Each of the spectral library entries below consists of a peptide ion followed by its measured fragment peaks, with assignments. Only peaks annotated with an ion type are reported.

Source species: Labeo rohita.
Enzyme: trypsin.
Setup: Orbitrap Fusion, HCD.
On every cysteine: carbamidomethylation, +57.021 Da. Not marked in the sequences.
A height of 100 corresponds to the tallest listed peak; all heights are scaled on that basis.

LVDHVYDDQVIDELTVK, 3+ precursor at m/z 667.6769
101.070		11 [Q immonium]
136.074		8 [Y immonium]
147.111		13 [y_1]
173.127		10 [TV-CO internal]
183.112		7 [TV-H2O internal]
185.163		22 [a_2]
187.142		13 [LT-CO internal]
201.122		12 [TV internal]
213.158		12 [b_2]
215.137		7 [LT internal]
229.116		14 [ID internal]
244.091		13 [DQ internal]
246.180		10 [y_2]
347.226		16 [y_3]
352.160		6 [VDH internal]
358.158		18 [IDE internal]
437.249		8 [a_4]
459.207		8 [DELT internal]
460.310		8 [y_4]
465.242		15 [b_4]
479.217		11 [b_8 2+]
543.246		7 [b_9 2+]
564.310		27 [b_5]
589.352		23 [y_5]
704.377		72 [y_6]
727.374		13 [b_6]
817.461		100 [y_7]
842.390		13 [b_7]
916.529		21 [y_8]
957.421		25 [b_8]
1085.480		60 [b_9]
1184.549		15 [b_10]
Probability: 99%

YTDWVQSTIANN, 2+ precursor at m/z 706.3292
101.070		11 [Q immonium]
133.060		80 [y_1]
136.075		57 [Y immonium]
159.090		25 [W immonium]
186.086		44 [AN internal]
216.096		13 [QS internal]
217.080		11 [TD internal]
228.134		14 [VQ internal]
229.093		11 [y_2-H2O]
230.076		64 [y_2-NH3]
237.121		25 [a_2]
247.103		100 [y_2]
265.116		18 [b_2]
299.169		13 [IAN internal]
301.113		45 [y_3-NH3]
318.139		47 [y_3]
362.132		22 [b_3-H2O]
373.205		17 [STIA internal]
380.143		44 [b_3]
401.180		15 [DWV internal]
403.159		23 [TDW internal]
414.200		15 [y_4-NH3]
431.223		11 [y_4]
502.228		17 [TDWV internal]
538.228		32 [a_4]
566.223		29 [b_4]
637.293		25 [a_5]
665.293		33 [b_5]
793.346		23 [b_6]
963.415		19 [b_8-H2O]
981.424		11 [b_8]
Probability: 99%

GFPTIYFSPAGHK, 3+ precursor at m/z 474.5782
110.070		7 [H immonium]
120.079		100 [F immonium]
129.101		13 [y_1-H2O]
130.085		6 [y_1-NH3]
136.074		11 [Y immonium]
147.111		12 [y_1]
171.111		25 [PT-CO internal]
177.101		73 [a_2]
181.095		20 [PT-H2O internal]
187.142		18 [TI-CO internal]
199.106		19 [PT internal]
205.096		4 [b_2]
215.137		7 [TI internal]
255.142		6 [y_5 2+]
284.168		7 [y_2]
294.178		9 [PTI-H2O internal]
312.190		10 [PTI internal]
341.189		4 [y_3]
363.175		6 [PAGH internal]
412.226		8 [y_4]
453.719		4 [y_8 2+]
509.279		40 [y_5]
596.308		15 [y_6]
609.308		5 [y_11 2+]
743.376		11 [y_7]
906.439		25 [y_8]
1019.521		9 [y_9]
1120.562		5 [y_10]
Probability: 99%

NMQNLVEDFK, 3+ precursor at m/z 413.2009
102.054		11 [E immonium]
120.080		41 [F immonium]
129.101		41 [y_1-H2O]
130.085		26 [y_1-NH3]
147.111		53 [y_1]
276.168		10 [y_2-H2O]
294.179		100 [y_2]
344.142		11 [VED internal]
391.194		3 [y_3-H2O]
409.204		26 [y_3]
520.235		34 [y_4-H2O]
538.246		51 [y_4]
637.313		18 [y_5]
750.398		2 [y_6]
Probability: 99%